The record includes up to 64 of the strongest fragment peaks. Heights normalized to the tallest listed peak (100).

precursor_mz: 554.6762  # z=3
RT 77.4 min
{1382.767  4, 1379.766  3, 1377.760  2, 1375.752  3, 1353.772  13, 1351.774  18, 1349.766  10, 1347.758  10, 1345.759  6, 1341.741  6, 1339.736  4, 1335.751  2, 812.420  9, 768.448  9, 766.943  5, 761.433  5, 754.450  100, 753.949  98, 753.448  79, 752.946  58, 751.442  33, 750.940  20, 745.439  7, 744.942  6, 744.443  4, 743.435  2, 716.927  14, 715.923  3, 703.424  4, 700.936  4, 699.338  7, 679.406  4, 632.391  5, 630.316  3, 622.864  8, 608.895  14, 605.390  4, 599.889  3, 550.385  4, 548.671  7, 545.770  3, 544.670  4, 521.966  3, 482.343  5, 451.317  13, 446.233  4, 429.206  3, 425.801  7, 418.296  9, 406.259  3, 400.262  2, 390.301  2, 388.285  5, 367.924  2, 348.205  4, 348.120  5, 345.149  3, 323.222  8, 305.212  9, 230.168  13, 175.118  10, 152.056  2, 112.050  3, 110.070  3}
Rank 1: (tmtpro)-LK(tmtpro)LS(-h2o)PSPSSR
Chance of being right: 40%
Could also be: other, 60%
Marked peaks:
  175.118 y1
  305.212 intact tag
  390.301 a1
  418.296 b1
  425.801 b2^2
  429.206 y4-NH3
  446.233 y4
  482.343 b3^2
  548.671 p-H2O^3
  599.889 b6-H2O^2
  608.895 b6^2
  622.864 y9^2
  630.316 y6
  699.338 y7
  700.936 b8^2
  812.420 y8

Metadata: Conditions of this sample: fraction: 1. The proteins were cleaved with trypsin. The spectra were recorded with HCD fragmentation.